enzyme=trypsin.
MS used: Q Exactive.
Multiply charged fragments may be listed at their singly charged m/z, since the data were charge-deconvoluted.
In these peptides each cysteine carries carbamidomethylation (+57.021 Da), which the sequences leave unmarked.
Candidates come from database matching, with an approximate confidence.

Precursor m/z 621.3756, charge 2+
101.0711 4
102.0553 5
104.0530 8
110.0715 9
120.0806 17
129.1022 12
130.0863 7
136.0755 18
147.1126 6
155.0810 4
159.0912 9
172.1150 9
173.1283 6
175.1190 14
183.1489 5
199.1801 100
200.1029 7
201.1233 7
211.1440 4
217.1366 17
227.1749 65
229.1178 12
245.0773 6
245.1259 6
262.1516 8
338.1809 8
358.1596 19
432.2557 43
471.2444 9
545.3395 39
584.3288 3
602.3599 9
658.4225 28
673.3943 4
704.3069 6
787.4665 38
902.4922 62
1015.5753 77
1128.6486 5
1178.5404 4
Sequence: LLLDELLGLSR (99%)
Molecular formula: C56H100N14O17; Precursor error: -2.0 ppm; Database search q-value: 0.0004; Precursor neutral mass: 1240.737 Da; Order not fixed by the main ion series: G8-L9
Labelled peaks: 175.1190 is y_1+, 262.1516 is y_2+, 432.2557 is y_4+, 545.3395 is y_5+, 658.4225 is y_6+, 787.4665 is y_7+, 902.4922 is y_8+, 1015.5753 is y_9+, 227.1749 is b_2+, 584.3288 is b_5+, 245.1259 is y_2-NH3+, 199.1801 is a_2+, 173.1283 is int LS-CO, 201.1233 is int LS, 229.1178 is int LD, 245.0773 is int DE, 358.1596 is int LDE, 471.2444 is int LLDE, 102.0553 is immonium E